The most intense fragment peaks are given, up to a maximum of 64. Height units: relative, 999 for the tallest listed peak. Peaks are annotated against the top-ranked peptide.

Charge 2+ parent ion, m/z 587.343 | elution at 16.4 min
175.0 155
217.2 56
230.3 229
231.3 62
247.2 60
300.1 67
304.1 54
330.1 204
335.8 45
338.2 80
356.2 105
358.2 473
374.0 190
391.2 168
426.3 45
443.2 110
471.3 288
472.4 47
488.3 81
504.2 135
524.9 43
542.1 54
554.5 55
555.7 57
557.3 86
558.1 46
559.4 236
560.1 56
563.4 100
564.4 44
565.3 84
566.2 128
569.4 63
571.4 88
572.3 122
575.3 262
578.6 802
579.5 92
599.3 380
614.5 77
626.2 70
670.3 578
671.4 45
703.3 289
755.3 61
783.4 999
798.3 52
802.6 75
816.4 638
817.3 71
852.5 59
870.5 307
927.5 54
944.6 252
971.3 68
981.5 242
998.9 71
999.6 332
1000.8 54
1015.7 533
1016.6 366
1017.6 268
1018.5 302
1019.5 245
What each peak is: y1 (175.0), y2 (304.1), y3 (391.2), y4 (504.2), y5 (575.3), y6 (703.3), y7 (816.4), b1 (358.2), b2 (471.3), b3 (599.3), b4 (670.3), b5 (783.4), b6 (870.5), b7 (999.6), y3-NH3 (374.0), y5-H2O (557.3), y7-H2O (798.3), b6-H2O (852.5), b7-H2O (981.5), a1 (330.1), a2 (443.2), a3 (571.4), parent-H2O++ (578.6), b2 M+1 (472.4), b4 M+1 (671.4), y7 M+1 (817.3)
Call: [TMT6plex]-QLQAISER - 99%
Modifications: a TMT 6/10/11-plex tag on the N-terminus
Molecular formula: C47[13C]4H89N14[15N]O16
Monoisotopic mass: 1172.6716 Da
Protein's organism: Mus musculus
Neutral mass: 1172.671 Da
Residues whose order the peaks leave open: none

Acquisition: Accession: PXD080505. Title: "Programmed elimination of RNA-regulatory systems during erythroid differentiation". Species listed for the study: Homo sapiens and Mus musculus. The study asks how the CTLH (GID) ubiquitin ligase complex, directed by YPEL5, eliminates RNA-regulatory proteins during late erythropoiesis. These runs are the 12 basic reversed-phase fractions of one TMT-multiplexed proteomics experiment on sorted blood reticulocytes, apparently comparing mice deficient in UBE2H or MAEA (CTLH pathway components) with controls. The sample: material: sorted blood reticulocytes; method: TMT multiplexed, SPS-MS3 with FAIMS; fraction: BPRP fraction 01. Proteins were subjected to digestion with trypsin. Tandem mass spectra were obtained by CID. Low-resolution MS/MS; allow 0.5 m/z on fragment masses.